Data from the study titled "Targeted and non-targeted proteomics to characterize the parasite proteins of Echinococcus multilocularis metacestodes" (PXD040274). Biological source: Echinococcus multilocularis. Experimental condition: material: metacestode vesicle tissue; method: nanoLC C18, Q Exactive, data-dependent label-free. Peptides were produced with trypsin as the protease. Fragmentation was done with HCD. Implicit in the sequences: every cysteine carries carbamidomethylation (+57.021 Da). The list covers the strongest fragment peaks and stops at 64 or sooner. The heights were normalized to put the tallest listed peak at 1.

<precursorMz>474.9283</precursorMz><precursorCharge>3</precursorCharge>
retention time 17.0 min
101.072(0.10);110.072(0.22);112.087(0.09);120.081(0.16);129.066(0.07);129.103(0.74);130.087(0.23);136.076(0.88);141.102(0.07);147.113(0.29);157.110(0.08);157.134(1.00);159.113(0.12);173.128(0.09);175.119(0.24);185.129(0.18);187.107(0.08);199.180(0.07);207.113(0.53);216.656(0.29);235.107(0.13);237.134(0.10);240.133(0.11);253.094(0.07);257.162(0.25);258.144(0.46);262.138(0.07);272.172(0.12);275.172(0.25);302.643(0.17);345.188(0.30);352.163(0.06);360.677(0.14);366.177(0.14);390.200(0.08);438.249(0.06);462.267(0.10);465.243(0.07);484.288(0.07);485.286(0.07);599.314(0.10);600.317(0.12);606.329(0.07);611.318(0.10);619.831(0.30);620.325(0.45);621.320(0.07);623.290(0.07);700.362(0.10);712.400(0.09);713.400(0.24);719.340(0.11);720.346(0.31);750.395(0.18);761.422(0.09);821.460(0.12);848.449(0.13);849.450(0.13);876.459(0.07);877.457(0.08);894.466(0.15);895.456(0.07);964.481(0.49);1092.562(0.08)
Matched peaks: 157.134 [a2], 129.103 [y1-H2O], 258.144 [y2-NH3], 345.188 [int. STR], 619.831 [y11^2], 147.113 [y1], 257.162 [y2-H2O], 275.172 [y2], 130.087 [y1-NH3], 185.129 [b2], 894.466 [y8], 611.318 [y11-NH3^2], 700.362 [y6], 101.072 [imm Q], 112.087 [imm R-NH3], 390.200 [y3], 876.459 [y8-H2O]
Proposed peptides:
1) ALSTRPPPNVDQK 99%
Modifications: none
Formula: C61H103N19O20
Bond coverage: 6 of 12
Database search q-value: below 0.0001
Protein: Rho GTPase activating protein 12 (EmuJ_000976700, A0A068YBA2)
Protein's organism: Echinococcus multilocularis
Measured neutral mass: 1421.763 Da
Residues the ladder does not order: A1-L2, S3-R5, P8-V10